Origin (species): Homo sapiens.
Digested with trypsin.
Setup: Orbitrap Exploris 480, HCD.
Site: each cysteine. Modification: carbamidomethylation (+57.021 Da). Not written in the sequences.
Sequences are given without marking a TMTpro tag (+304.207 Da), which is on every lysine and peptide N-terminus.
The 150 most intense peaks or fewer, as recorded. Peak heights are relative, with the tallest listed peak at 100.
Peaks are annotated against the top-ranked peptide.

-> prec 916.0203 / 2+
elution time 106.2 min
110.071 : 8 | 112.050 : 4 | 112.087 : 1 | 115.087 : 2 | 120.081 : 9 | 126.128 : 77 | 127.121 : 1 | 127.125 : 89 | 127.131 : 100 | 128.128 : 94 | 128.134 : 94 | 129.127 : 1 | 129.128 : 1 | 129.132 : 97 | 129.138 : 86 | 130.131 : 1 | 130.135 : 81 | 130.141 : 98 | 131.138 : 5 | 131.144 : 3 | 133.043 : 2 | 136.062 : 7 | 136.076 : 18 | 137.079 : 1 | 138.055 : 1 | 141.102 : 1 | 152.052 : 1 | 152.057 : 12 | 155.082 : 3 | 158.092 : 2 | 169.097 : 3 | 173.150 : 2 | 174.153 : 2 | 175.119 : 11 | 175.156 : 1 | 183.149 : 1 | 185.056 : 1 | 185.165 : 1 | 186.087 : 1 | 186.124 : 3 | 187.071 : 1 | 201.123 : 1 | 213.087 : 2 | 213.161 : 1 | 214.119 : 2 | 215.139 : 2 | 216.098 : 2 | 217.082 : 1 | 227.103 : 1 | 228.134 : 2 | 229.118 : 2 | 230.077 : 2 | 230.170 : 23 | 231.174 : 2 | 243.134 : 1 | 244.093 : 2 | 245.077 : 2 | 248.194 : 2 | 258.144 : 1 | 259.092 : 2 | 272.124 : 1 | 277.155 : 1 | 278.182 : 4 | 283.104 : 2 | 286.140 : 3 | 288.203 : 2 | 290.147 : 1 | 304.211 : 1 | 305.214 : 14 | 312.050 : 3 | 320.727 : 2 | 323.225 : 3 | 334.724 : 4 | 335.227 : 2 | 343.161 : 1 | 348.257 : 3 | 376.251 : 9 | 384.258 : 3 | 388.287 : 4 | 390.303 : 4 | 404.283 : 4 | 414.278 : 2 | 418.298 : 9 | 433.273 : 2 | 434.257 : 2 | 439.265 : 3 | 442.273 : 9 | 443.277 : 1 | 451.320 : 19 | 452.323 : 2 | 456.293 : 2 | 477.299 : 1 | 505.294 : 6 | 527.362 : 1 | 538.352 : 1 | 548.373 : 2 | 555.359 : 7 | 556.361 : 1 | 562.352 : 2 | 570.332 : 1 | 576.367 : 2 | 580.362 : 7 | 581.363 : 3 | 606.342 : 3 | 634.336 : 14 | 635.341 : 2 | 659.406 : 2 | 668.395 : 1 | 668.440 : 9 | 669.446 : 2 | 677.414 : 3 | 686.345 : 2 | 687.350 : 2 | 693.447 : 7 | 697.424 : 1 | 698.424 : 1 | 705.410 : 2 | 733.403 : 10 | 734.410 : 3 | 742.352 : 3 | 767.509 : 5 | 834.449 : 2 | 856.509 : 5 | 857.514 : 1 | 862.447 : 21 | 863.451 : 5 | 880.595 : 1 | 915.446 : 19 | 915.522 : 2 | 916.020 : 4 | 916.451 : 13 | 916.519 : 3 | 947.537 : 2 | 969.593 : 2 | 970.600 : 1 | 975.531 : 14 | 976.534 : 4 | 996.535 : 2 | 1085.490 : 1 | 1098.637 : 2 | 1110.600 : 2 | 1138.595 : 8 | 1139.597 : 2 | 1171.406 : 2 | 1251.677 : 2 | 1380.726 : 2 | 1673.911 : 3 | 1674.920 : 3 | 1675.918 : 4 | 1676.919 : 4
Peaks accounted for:
- 451.32: y1 +K
- 580.36: y2 +E
- 693.45: y3 +L
- 856.51: y4 +Y
- 969.59: y5 +L
- 1098.64: y6 +E
- 376.25: b1 +A
- 505.29: b2 +E
- 634.34: b3 +E
- 733.40: b4 +V
- 862.45: b5 +E
- 975.53: b6 +L
- 1138.60: b7 +Y
- 1251.68: b8 +L
- 1380.73: b9 +E
- 562.35: y2-H2O
- 348.26: a1
- 477.30: a2
- 606.34: a3
- 705.41: a4
- 834.45: a5
- 947.54: a6
- 1110.60: a7
- 916.02: prec++
- 136.08: Imm-Y
- 305.21: cleaved tag
- 126.13: tag reporter
- 127.12: tag reporter
- 127.13: tag reporter
- 127.13: tag reporter
- 128.13: tag reporter
- 128.13: tag reporter
- 129.13: tag reporter
- 129.13: tag reporter
- 129.13: tag reporter
- 129.14: tag reporter
- 130.13: tag reporter
- 130.14: tag reporter
- 130.14: tag reporter
- 131.14: tag reporter
- 131.14: tag reporter
- 137.08: Imm-Y iso1
- 452.32: y1 iso1
- 581.36: y2 iso1
- 635.34: b3 iso1
- 734.41: b4 iso1
- 857.51: y4 iso1
- 863.45: b5 iso1
- 916.52: prec++ iso1
- 970.60: y5 iso1
- 976.53: b6 iso1
- 1139.60: b7 iso1
Plausible peptides: {"AEEVELYLEK": "99%"}
Modified residues: only the fixed ones; Molecular formula: C71[13C]14H137N13[15N]4O26; Theoretical neutral mass: 1830.0272 Da; Error: -0.6 ppm; Share of listed intensity explained: 77%; Bonds covered: 9 of 9; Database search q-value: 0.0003; Protein's organism: Homo sapiens